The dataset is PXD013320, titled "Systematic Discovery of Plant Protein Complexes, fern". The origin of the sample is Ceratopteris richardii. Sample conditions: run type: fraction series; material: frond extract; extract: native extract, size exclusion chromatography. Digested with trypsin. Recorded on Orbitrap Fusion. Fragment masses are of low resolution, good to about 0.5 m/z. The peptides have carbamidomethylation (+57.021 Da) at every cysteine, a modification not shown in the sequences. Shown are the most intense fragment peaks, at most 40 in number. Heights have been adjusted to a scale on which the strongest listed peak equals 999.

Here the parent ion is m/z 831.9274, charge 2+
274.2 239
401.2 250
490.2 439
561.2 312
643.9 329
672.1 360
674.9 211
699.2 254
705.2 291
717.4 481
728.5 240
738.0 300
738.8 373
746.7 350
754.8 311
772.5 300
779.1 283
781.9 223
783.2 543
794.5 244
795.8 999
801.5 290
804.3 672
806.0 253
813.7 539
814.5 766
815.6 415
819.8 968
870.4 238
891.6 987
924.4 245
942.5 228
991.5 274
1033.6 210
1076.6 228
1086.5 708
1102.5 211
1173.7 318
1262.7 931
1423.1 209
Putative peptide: TWLASNVSSGVAESVR (fairly confident)
Modifications: none; Elemental formula: C71H115N21O25; Calculated monoisotopic mass: 1661.8373 Da; Taxon: Ceratopteris richardii
Marked peaks: y2 274.2 | b3 401.2 | y4 490.2 | y5 561.2 | y7 717.4 | b7 772.5 | y8 804.3 | y9 891.6 | b11 1102.5 | b12 1173.7 | y13 1262.7